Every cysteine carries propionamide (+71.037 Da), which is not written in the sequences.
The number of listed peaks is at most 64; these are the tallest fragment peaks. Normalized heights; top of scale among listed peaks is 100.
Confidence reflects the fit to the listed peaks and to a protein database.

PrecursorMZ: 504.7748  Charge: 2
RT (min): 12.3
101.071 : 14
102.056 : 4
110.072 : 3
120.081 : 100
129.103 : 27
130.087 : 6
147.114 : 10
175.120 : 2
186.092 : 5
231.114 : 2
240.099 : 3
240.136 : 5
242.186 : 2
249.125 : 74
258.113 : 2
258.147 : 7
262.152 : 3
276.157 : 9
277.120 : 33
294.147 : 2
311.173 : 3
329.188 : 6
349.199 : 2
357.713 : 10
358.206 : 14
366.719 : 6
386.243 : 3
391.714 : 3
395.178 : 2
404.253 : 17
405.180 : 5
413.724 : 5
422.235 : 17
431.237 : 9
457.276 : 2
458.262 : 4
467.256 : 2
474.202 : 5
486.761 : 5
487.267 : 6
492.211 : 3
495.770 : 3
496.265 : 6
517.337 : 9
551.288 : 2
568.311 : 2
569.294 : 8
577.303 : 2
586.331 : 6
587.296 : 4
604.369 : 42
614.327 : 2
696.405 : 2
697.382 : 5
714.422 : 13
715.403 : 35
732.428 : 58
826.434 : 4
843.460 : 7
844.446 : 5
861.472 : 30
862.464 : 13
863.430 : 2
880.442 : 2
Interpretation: FEQSIKEK
P(correct): 99%
Competing matches: none
PTMs: none | Chemical formula: C45H73N11O15 | Theoretical neutral mass: 1007.5288 Da | Precursor error: +6.2 ppm | Matched intensity: 84% | Cleavages seen: 7 of 7 | Protein: Probable membrane transporter protein (SAMN02745219_00146, A0A1M6AHI6) | Residues: 239-246 | Termini: one end was not made by the enzyme
Explained peaks: imm(Q) = 101.07 | imm(E) = 102.06 | imm(F) = 120.08 | y1-H2O = 129.10 | y1-NH3 = 130.09 | y1 = 147.11 | int IK = 242.19 | a2 = 249.13 | y2-H2O = 258.15 | y2 = 276.16 | b2 = 277.12 | y6-H2O²⁺ = 357.71 | y6-NH3²⁺ = 358.21 | y6²⁺ = 366.72 | y3-H2O = 386.24 | y3 = 404.25 | b3 = 405.18 | y7-H2O²⁺ = 422.24 | y7²⁺ = 431.24 | int QSIK = 457.28 | int SIKE = 458.26 | b4-H2O = 474.20 | b4 = 492.21 | precursor-H2O²⁺ = 495.77 | precursor-NH3²⁺ = 496.27 | y4 = 517.34 | y5 = 604.37 | y6-H2O = 714.42 | y6-NH3 = 715.40 | y6 = 732.43 | y7-H2O = 843.46 | y7-NH3 = 844.45 | y7 = 861.47

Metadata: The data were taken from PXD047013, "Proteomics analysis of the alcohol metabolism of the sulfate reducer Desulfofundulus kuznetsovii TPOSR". Sample species: Desulfofundulus sp. TPOSR. Peptides were produced with trypsin as the protease. Instrument: Orbitrap Exploris 480 (fragmentation by HCD).